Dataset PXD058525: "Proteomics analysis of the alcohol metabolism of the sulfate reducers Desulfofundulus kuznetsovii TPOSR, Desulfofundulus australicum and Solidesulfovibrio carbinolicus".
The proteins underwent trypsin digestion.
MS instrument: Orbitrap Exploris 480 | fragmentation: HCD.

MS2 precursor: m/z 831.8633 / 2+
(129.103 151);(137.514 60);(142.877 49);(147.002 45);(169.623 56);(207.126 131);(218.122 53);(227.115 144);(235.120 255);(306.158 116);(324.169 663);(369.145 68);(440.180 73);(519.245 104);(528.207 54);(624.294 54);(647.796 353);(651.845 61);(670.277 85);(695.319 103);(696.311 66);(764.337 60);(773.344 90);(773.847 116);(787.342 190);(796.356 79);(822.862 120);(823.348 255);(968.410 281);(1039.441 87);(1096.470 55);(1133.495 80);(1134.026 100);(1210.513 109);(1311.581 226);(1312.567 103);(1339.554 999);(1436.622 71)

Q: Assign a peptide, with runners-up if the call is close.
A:
1) (-17.03)-QAADAADRADAGNEPHA [high]

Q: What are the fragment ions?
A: 227.115: y2+ | 324.169: y3+ | 695.319: y7+ | 519.245: y10++ | 647.796: y13++ | 369.145: b4+ | 440.180: b5+ | 968.410: b10+ | 1039.441: b11+ | 1096.470: b12+ | 1210.513: b13+ | 1339.554: b14+ | 670.277: b14++ | 1436.622: b15+ | 787.342: b16++ | 306.158: y3-H2O+ | 696.311: y14-H2O++ | 764.337: b8-H2O+ | 822.862: precursor-H2O++ | 823.348: precursor-NH3++ | 207.126: int(PH-CO) | 235.120: int(PH)

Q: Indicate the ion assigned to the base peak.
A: m/z 1339.554 is b14+: the first 14 residues (QAADAADRADAGNE), charge 1+.

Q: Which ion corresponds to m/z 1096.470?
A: It is b12+ at m/z 1096.470: the first 12 residues (QAADAADRADAG), charge 1+.

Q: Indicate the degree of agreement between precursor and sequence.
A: The deviation from the calculated m/z of 831.8588 is +5.4 ppm.

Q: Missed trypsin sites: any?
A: Cleavage did not occur after R8; the total is 1.